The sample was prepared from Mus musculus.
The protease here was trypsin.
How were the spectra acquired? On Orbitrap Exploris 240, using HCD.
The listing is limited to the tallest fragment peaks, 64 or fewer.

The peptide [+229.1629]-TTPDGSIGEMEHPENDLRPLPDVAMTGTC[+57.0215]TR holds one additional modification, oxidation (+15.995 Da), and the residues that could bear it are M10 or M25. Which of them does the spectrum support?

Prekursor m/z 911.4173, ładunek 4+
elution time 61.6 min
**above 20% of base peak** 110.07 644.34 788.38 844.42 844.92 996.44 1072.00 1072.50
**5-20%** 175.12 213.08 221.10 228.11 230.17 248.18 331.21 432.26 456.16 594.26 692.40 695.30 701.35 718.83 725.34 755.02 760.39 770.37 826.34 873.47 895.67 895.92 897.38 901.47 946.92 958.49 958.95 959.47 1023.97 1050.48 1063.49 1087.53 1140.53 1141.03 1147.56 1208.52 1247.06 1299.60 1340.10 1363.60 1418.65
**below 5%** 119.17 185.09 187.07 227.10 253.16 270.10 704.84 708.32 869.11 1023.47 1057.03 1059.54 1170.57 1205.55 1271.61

The modification lies on M10, hence [+229.1629]-TTPDGSIGEM[+15.9949]EHPENDLRPLPDVAMTGTC[+57.0215]TR. Judged by y15++ at 844.42, y9+ at 996.44 and y19++ at 1072.00, the fit is to M10 and not to M25.

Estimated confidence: firm, 99%
Matched peaks:
  175.12 y1+
  594.26 y5+
  695.30 y6+
  826.34 y7+
  897.38 y8+
  996.44 y9+
  1208.52 y11+
  1418.65 y13+
  844.42 y15++
  958.95 y17++
  1023.47 y18++
  1072.00 y19++
  1140.53 y20++
  331.21 b1+
  432.26 b2+
  644.34 b4+
  701.35 b5+
  788.38 b6+
  901.47 b7+
  958.49 b8+
  1087.53 b9+
  1363.60 b11+
  1063.49 y19-NH3++
  770.37 b6-H2O+
  1170.57 b10-CH4SO+
  1299.60 b11-CH4SO+
  760.39 a6+
  873.47 a7+
  1059.54 a9+
  185.09 int PD-CO
  187.07 int GE
  213.08 int PD
  227.10 int PE
  270.10 int PDG
  456.16 int PEND
  725.34 int PENDLR
  110.07 immonium H
  230.17 cleaved tag
  844.92 y15++ isotope
  1023.97 y18++ isotope
  1072.50 y19++ isotope
  1141.03 y20++ isotope